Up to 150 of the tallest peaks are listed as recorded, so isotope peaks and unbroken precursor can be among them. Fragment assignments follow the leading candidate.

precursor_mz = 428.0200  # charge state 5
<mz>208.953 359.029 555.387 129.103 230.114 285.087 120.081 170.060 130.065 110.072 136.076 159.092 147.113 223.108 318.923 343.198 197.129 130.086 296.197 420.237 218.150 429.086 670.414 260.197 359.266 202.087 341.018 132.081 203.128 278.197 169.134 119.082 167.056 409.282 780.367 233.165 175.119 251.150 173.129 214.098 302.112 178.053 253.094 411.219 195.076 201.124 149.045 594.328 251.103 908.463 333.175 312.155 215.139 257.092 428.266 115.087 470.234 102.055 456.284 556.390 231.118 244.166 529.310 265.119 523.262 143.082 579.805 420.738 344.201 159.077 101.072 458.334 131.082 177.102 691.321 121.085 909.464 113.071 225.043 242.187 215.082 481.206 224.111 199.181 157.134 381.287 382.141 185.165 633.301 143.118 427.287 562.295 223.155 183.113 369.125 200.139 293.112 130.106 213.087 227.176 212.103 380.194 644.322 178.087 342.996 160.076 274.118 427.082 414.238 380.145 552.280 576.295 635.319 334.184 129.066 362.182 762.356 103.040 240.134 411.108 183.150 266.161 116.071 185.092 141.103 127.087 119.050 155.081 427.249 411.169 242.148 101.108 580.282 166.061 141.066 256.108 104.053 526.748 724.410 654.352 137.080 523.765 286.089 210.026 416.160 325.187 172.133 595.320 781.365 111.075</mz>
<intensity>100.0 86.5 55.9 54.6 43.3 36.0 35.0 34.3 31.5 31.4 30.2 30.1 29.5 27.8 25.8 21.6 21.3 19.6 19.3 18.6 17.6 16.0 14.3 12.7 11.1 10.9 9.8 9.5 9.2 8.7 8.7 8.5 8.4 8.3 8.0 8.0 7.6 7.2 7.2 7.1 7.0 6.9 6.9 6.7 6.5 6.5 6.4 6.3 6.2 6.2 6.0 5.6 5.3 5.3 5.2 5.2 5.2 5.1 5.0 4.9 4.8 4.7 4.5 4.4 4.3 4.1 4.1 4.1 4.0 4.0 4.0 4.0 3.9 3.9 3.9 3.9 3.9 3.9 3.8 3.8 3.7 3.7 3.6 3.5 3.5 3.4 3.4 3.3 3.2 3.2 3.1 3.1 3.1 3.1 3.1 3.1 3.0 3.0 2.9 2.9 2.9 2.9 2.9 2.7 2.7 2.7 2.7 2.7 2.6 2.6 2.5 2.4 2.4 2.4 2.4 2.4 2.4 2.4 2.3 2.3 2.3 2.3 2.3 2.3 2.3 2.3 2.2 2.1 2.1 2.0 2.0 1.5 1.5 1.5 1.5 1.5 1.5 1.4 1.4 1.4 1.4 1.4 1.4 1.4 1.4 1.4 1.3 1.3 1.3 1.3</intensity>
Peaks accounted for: 147.113 -> y1; 218.150 -> y2; 333.175 -> y3; 470.234 -> y4; 633.301 -> y5; 780.367 -> y6; 908.463 -> y7; 523.262 -> y8 2+; 579.805 -> y9 2+; 644.322 -> y10 2+; 230.114 -> b2; 343.198 -> b3; 456.284 -> b4; 129.103 -> y1-H2O; 130.086 -> y1-NH3; 200.139 -> y2-H2O; 201.124 -> y2-NH3; 762.356 -> y6-H2O; 635.319 -> y10-H2O 2+; 212.103 -> b2-H2O; 213.087 -> b2-NH3; 325.187 -> b3-H2O; 362.182 -> internal ELH-H2O; 380.145 -> internal SYE; 380.194 -> internal ELH; 416.160 -> internal YHD; 576.295 -> internal HKFY; 101.072 -> imm. Q; 101.108 -> imm. K; 102.055 -> imm. E; 110.072 -> imm. H; 120.081 -> imm. F; 136.076 -> imm. Y; 111.075 -> imm. H iso1; 121.085 -> imm. F iso1; 130.106 -> y1-H2O iso1; 137.080 -> imm. Y iso1; 231.118 -> b2 iso1; 344.201 -> b3 iso1; 523.765 -> y8 2+ iso1; 781.365 -> y6 iso1; 909.464 -> y7 iso1
Candidate: TQILAASYELHKFYHDAK via the M+1 peak
Confidence in the match: 90%
Formula: C99H147N25O28 | Explained intensity: 30% | Bonds covered: 13 of 17 | Protein: Spectrin beta chain, non-erythrocytic 1 (SPTBN1, Q01082) | Protein positions: 1798-1815 | Precursor neutral mass: 2135.064 Da (M+1 peak) | Order not shown by the fragments: T1-Q2, A5-Y8

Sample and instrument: Origin (species): Homo sapiens. Experimental condition: material: peripheral blood mononuclear cells; treatment: inflammatory stimulation plus dexamethasone; extract: nuclear proteins; method: Q Exactive LC-MS/MS. The proteins underwent trypsin digestion. The technique used to fragment the peptides was HCD.